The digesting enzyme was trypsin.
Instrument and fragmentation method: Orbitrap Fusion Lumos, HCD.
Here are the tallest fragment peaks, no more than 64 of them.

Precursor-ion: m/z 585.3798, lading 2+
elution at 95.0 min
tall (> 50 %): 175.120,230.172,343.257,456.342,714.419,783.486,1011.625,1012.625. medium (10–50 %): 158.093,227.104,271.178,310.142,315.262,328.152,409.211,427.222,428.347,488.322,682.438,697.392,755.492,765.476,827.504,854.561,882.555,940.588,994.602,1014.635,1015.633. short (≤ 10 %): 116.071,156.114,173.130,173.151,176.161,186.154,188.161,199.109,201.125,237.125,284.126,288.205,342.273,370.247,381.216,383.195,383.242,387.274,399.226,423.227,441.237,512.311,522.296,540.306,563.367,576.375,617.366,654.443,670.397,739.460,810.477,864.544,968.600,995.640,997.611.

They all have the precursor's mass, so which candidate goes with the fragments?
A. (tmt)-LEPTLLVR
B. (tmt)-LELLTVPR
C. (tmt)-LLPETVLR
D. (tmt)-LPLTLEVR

Answer C: (tmt)-LLPETVLR. Matched ions (b and y): 7 for A, 4 for B, 13 for C and 6 for D.

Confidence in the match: 0.99
Fragment ions:
- y1-NH3, 158.093
- int TV-CO, 173.130
- y1, 175.120
- int PE-CO, 199.109
- int TV, 201.125
- int PE, 227.104
- cleaved tag, 230.172
- y2-NH3, 271.178
- y2, 288.205
- int PET-H2O, 310.142
- a1, 315.262
- int PET, 328.152
- b1, 343.257
- y3-NH3, 370.247
- y3, 387.274
- int PETV, 427.222
- a2, 428.347
- int LPET, 441.237
- b2, 456.342
- y4, 488.322
- int PETVL, 540.306
- precursor-H2O^2, 576.375
- y5, 617.366
- a4, 654.443
- b4, 682.438
- y6-NH3, 697.392
- y6, 714.419
- a5, 755.492
- b5-H2O, 765.476
- b5, 783.486
- y7-NH3, 810.477
- y7, 827.504
- a6, 854.561
- b6-H2O, 864.544
- b6, 882.555
- b7, 995.640